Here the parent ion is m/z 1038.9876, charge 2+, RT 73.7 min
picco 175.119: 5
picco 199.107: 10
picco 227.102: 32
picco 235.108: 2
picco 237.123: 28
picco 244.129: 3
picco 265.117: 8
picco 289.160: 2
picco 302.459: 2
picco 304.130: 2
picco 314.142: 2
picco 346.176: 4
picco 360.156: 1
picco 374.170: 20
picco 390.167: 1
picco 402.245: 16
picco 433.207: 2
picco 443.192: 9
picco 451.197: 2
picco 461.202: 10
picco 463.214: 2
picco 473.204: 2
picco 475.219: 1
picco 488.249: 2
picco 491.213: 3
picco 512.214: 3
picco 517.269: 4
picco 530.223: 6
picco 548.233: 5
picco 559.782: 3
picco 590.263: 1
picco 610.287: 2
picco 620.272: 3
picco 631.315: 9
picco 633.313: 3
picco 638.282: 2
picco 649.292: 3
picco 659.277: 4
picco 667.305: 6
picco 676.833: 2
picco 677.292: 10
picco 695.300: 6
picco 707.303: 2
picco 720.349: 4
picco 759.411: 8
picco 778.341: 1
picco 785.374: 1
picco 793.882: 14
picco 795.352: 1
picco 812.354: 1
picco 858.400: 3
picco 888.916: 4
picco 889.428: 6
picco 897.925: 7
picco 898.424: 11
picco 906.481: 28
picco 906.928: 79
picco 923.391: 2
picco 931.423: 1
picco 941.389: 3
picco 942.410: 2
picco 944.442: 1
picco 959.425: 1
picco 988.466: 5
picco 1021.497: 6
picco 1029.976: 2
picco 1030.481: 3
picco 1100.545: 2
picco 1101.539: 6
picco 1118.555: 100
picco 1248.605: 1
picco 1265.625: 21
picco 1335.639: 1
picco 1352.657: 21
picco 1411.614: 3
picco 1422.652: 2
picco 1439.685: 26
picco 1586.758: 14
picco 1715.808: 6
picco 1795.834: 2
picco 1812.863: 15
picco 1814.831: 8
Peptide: TYPEFSSFPDFKNDLNR
Match probability: 99%
Monoisotopic mass: 2075.9589 Da
Precursor mass error: +0.9 ppm
Intensity explained: 86%
Organism: Nasonia vitripennis
Peak identities: 1118.555 = y9, 906.928 = y15^2+, 227.102 = internal-PE, 906.481 = y7, 237.123 = a2, 1439.685 = y12, 1265.625 = y10, 1352.657 = y11, 374.170 = internal-PEF, 402.245 = y3, 1812.863 = y15, 793.882 = y13^2+, 1586.758 = y13, 898.424 = y15-NH3^2+, 461.202 = internal-PEFS, 199.107 = internal-PE-CO, 631.315 = y5, 265.117 = b2, 759.411 = y6, 897.925 = y15-H2O^2+, 695.300 = internal-PEFSSF, 1021.497 = y8, 1101.539 = y9-NH3, 1715.808 = y14, 548.233 = internal-PEFSS, 988.466 = y16^2+, 175.119 = y1, 517.269 = y4, 720.349 = y12^2+, 559.782 = y9^2+, 858.400 = y14^2+, 620.272 = b5-H2O, 633.313 = y10^2+, 491.213 = b4, 1030.481 = parent-NH3^2+, 289.160 = y2, 1422.652 = y12-NH3, 676.833 = y11^2+, 610.287 = a5, 707.303 = b6-H2O, 488.249 = internal-PDFK, 1100.545 = y9-H2O, 235.108 = internal-FS, 1029.976 = parent-H2O^2+, 473.204 = b4-H2O, 638.282 = b5, 1795.834 = y15-NH3, 812.354 = b7, 390.167 = internal-YPE, 785.374 = y13-NH3^2+, 1335.639 = y11-NH3, 959.425 = b8, 931.423 = a8, 1248.605 = y10-NH3, 360.156 = internal-FPD

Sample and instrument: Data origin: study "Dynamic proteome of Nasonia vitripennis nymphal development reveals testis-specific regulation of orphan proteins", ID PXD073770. Sample species: Nasonia vitripennis. The digestion used trypsin. What were the spectra measured on? Q Exactive HF.